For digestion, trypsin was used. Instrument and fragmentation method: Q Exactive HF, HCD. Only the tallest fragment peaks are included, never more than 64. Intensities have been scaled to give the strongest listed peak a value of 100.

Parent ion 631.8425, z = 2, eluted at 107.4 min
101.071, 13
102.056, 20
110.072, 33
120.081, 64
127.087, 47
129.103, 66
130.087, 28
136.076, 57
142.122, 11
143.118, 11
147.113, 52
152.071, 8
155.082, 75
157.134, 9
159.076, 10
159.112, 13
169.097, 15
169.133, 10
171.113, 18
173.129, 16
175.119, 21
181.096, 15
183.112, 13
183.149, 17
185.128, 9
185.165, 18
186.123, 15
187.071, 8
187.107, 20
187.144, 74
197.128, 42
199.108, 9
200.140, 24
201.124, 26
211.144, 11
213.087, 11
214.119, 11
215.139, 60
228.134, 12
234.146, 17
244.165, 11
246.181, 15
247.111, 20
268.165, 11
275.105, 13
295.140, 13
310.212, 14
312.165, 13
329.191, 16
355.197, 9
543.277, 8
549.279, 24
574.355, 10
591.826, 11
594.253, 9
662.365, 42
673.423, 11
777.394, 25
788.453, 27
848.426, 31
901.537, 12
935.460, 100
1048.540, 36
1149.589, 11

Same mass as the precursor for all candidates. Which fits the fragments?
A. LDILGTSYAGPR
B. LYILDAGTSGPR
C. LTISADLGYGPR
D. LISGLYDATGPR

C
Matched b and y ions stand at 3 for A, 3 for B, 10 for C and 3 for D.

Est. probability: 0.99
Fragment ions:
175.119  y1
329.191  y3
549.279  y5
662.365  y6
777.394  y7
848.426  y8
935.460  y9
1048.540  y10
1149.589  y11
215.139  b2
312.165  y3-17
197.128  b2-18
310.212  b3-18
187.144  a2
136.076  imm(Y)